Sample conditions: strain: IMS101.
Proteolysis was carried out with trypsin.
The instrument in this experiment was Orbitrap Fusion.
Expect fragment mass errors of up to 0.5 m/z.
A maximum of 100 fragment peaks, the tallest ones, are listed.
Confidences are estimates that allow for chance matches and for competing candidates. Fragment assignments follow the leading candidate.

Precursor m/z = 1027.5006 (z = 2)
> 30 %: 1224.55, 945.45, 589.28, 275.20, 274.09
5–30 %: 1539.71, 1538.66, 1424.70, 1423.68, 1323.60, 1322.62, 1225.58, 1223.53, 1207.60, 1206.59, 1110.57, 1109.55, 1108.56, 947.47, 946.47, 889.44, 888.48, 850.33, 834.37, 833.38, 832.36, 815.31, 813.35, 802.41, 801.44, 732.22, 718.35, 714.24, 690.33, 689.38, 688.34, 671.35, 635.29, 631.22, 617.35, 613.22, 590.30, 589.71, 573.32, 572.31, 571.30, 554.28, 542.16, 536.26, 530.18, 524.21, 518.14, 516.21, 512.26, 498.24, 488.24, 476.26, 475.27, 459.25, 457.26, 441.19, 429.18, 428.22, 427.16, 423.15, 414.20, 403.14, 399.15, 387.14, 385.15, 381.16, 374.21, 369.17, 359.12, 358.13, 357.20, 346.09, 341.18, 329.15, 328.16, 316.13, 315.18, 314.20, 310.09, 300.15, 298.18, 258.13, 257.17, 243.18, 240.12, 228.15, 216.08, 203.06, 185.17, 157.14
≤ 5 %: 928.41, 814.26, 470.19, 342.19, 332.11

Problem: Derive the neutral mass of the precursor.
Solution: 2052.987 Da, where the mass equals 2 times (m/z − 1.00728).

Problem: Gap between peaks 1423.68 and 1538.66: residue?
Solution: Subtraction gives 114.98, which matches the residue mass of aspartate (D) (115.03).

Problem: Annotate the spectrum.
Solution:
- y3, 374.21
- y4, 475.27
- y5, 589.28
- y6, 688.34
- y7, 801.44
- y8, 888.48
- y9, 945.45
- y10, 1108.56
- y11, 1223.53
- y12, 1322.62
- y13, 1423.68
- y14, 1538.66
- b2, 203.06
- b3, 274.09
- b4, 387.14
- b5, 516.21
- b6, 631.22
- b7, 732.22
- y2-H2O, 257.17
- y2-NH3, 258.13
- y3-NH3, 357.20
- y4-H2O, 457.26
- y5-H2O, 571.30
- y5-NH3, 572.31
- y6-NH3, 671.35
- y11-NH3, 1206.59
- b2-H2O, 185.17
- b4-H2O, 369.17
- b5-H2O, 498.24
- b6-H2O, 613.22
- b7-H2O, 714.24
- b8-H2O, 813.35
- a5, 488.24
- y4 13C, 476.26
- y5-NH3 13C, 573.32
- y6 13C, 689.38
- y7 13C, 802.41
- y8 13C, 889.44
- y9 13C, 946.47
- y11-NH3 13C, 1207.60
- y12 13C, 1323.60
- y13 13C, 1424.70
- y14 13C, 1539.71

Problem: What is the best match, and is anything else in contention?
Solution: SDALEDTVDYGSIVNTVQK
Confidence in the match: 99%
Alternatives: none in contention

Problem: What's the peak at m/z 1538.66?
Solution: The peak at m/z 1538.66 comes from y14, that is, the last 14 residues (DTVDYGSIVNTVQK), charge 1+.

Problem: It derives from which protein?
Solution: 7,8-dihydroneopterin aldolase (Tery_0687, Q118F0), residues 44 to 62.

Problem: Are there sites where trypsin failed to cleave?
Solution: None present.